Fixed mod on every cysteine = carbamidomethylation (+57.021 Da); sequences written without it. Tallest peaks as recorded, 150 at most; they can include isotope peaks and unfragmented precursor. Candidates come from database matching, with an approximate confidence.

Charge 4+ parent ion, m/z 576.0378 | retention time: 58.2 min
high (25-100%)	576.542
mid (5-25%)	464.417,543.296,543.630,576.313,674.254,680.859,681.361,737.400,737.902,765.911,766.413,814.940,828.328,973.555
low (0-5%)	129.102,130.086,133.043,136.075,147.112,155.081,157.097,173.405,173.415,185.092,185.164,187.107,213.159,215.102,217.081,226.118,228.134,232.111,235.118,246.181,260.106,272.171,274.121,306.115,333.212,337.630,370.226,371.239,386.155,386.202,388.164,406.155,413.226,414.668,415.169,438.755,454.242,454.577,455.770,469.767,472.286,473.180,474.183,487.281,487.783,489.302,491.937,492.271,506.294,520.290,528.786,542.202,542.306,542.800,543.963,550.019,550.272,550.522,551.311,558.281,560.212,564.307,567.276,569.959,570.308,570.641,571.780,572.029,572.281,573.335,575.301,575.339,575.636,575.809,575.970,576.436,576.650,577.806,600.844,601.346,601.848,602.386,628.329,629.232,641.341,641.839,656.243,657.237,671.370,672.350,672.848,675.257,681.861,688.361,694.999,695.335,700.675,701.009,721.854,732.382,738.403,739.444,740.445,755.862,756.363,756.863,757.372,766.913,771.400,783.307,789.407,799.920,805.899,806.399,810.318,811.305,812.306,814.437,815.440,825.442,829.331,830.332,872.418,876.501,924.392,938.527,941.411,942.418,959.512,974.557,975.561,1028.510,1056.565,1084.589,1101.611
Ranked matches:
1. SPQCSNPGLCVQPHHIGVSVK | 90%
2. PSQCSNPGLCVQPHHIGVSVK | 10%
Two adjacent residues could be the other way round.
PTMs: only the fixed ones; Elemental formula: C97H157N31O30S2; Share of listed intensity explained: 52%; Backbone bonds with an ion: 17 of 20; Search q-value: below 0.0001; Neutral mass: 2300.122 Da; Order taken from the database: S1-P2, Q3-C4, G17-V18
Identified fragments, assuming the first: 129.102 -> y1-H2O; 130.086 -> y1-NH3; 133.043 -> imm(C(cam)); 147.112 -> y1; 155.081 -> internal PG; 157.097 -> a2; 185.092 -> b2; 187.107 -> internal VS; 226.118 -> internal PQ; 228.134 -> internal VQ; 232.111 -> internal CV-CO; 235.118 -> internal PH; 246.181 -> y2; 260.106 -> internal CV; 274.121 -> internal LC; 333.212 -> y3; 370.226 -> y7^2; 388.164 -> internal CVQ; 438.755 -> y8^2; 454.242 -> y12^3; 454.577 -> y12^3 iso1; 473.180 -> b4; 474.183 -> b4 iso1; 487.281 -> y9^2; 487.783 -> y9^2 iso1; 489.302 -> y5; 491.937 -> y13^3; 492.271 -> y13^3 iso1; 542.202 -> b5-H2O; 542.306 -> y10-H2O^2; 542.800 -> y10-NH3^2; 543.296 -> y15^3; 543.630 -> y15^3 iso1; 543.963 -> y15^3 iso2; 551.311 -> y10^2; 560.212 -> b5; 571.780 -> precursor-NH3^4; 572.029 -> precursor-NH3^4 iso1; 572.281 -> precursor-NH3^4 iso2; 600.844 -> y11^2; 601.346 -> y11^2 iso1; 601.848 -> y11^2 iso2; 602.386 -> y6; 656.243 -> b6-H2O; 672.350 -> y12-NH3^2; 672.848 -> y12-NH3^2 iso1; 674.254 -> b6; 675.257 -> b6 iso1; 680.859 -> y12^2; 681.361 -> y12^2 iso1; 681.861 -> y12^2 iso2; 737.400 -> y13^2; 737.902 -> y13^2 iso1; 738.403 -> y13^2 iso2; 739.444 -> y7; 740.445 -> y7 iso1; 765.911 -> y14^2; 766.413 -> y14^2 iso1; 766.913 -> y14^2 iso2; 810.318 -> b8-H2O; 811.305 -> b8-NH3; 812.306 -> b8-NH3 iso1; 814.437 -> y15^2; 814.940 -> y15^2 iso1; 815.440 -> y15^2 iso2; 828.328 -> b8; 829.331 -> b8 iso1; 830.332 -> b8 iso2; 876.501 -> y8; 924.392 -> b9-NH3; 941.411 -> b9; 942.418 -> b9 iso1; 973.555 -> y9; 974.557 -> y9 iso1; 975.561 -> y9 iso2; 1084.589 -> y10-NH3; 1101.611 -> y10

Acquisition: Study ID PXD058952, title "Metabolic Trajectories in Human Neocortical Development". Derived from Homo sapiens. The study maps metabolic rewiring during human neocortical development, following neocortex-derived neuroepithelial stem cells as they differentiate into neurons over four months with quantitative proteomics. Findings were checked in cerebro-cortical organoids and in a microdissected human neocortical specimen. Digestion enzyme: trypsin. The spectra come from Orbitrap Fusion, and fragmentation was by HCD.